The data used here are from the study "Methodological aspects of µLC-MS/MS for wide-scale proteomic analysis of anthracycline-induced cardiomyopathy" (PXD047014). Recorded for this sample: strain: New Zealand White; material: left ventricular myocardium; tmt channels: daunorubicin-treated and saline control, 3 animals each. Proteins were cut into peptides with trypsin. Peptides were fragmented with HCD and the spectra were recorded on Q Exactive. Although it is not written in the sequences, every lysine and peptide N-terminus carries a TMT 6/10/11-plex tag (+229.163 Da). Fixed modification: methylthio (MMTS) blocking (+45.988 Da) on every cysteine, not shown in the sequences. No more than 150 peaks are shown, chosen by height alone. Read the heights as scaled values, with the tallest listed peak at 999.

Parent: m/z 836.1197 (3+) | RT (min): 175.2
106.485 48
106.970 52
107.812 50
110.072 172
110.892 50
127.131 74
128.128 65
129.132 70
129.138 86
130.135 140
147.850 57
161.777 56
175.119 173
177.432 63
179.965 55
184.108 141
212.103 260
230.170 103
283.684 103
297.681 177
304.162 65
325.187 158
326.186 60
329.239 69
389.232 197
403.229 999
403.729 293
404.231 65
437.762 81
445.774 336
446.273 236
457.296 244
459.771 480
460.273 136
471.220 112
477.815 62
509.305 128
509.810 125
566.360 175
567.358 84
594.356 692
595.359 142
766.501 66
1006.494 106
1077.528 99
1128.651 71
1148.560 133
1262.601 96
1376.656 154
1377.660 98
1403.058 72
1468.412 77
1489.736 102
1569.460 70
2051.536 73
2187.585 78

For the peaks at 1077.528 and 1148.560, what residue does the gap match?
The step is 71.032; alanine (A) has residue mass 71.037 and matches it.

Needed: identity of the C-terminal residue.
Arginine, written R.

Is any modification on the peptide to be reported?
No modification to report.

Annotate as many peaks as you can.
  175.119 y_1
  304.162 y_2
  1006.494 y_9
  1077.528 y_10
  1148.560 y_11
  1262.601 y_12
  1376.656 y_13
  1489.736 y_14
  329.239 b_1
  457.296 b_3
  594.356 b_4
  297.681 b_4^2+
  403.229 b_6^2+
  459.771 b_7^2+
  509.305 b_8^2+
  471.220 y_4-17
  566.360 a_4
  184.108 int(PN-28)
  212.103 int(PN)
  325.187 int(PNI)
  110.072 imm(H)
  230.170 cleaved tag
  127.131 reporter ion
  128.128 reporter ion
  129.132 reporter ion
  129.138 reporter ion
  130.135 reporter ion
  403.729 b_6^2+ isotope
  404.231 b_6^2+ 2nd isotope
  460.273 b_7^2+ isotope
  509.810 b_8^2+ isotope
  567.358 a_4 isotope
  595.359 b_4 isotope
  1377.660 y_13 isotope

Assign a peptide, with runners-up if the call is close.
VAGHPNIVINNAAGNFISPSER - 99%

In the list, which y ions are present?
y1, y2, y9, y10, y11, y12, y13 and y14.

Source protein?
2,4-dienoyl-CoA reductase [(3E)-enoyl-CoA-producing], mitochondrial (DECR1, G1SQS9), residues 134 to 155; number of other genes with the same peptide: 3.

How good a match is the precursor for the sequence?
Against the calculated m/z of 836.1170, the error is +3.3 ppm.

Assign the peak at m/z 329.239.
m/z 329.239, ion b_1, the first residue (V), charge 1+.